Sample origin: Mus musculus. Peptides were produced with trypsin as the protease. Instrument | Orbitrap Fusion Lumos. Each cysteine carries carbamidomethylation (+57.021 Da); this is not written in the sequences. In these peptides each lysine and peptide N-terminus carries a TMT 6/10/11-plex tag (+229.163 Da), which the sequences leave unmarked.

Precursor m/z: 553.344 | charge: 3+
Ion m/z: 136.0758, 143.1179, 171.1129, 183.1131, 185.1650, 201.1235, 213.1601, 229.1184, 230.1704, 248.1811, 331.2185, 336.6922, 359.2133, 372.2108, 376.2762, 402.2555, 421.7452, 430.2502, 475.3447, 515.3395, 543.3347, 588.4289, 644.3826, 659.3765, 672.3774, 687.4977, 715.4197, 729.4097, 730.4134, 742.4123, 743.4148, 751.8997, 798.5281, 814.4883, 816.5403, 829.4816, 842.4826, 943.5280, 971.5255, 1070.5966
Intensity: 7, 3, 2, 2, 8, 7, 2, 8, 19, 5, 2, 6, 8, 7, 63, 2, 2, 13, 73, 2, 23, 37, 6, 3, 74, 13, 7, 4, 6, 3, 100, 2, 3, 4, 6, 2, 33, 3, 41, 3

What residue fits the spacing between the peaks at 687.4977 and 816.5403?
The peaks are 129.0426 apart, matching glutamate (E) with residue mass 129.0426.

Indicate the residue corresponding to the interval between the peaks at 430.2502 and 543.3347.
They sit 113.0845 apart, and that matches leucine or isoleucine (L/I) (residue mass 113.0841).

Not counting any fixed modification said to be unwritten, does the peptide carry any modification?
The answer is no.

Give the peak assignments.
y1+ (376.28) | y2+ (475.34) | y3+ (588.43) | y4+ (687.50) | y5+ (816.54) | b1+ (359.21) | b2+ (430.25) | b3+ (543.33) | b4+ (672.38) | b5+ (743.41) | b6+ (842.48) | b7+ (971.53) | b8+ (1070.60) | y5-H2O+ (798.53) | a1+ (331.22) | a2+ (402.26) | a3+ (515.34) | a4+ (644.38) | a5+ (715.42) | a6+ (814.49) | a7+ (943.53) | internal AV-CO (143.12) | internal AV (171.11) | internal VL-CO (185.17) | internal VE-CO (201.12) | internal VL (213.16) | internal VE (229.12) | tag ion (230.17)

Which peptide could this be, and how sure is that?
- EALEAVEVLVK (high)

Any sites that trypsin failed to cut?
None present.

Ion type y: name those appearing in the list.
y1, y2, y3, y4 and y5.

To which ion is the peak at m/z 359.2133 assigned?
Peak at m/z 359.2133, assigned b1+: the first residue (E), charge 1+.

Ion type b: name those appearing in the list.
b1, b2, b3, b4, b5, b6, b7 and b8.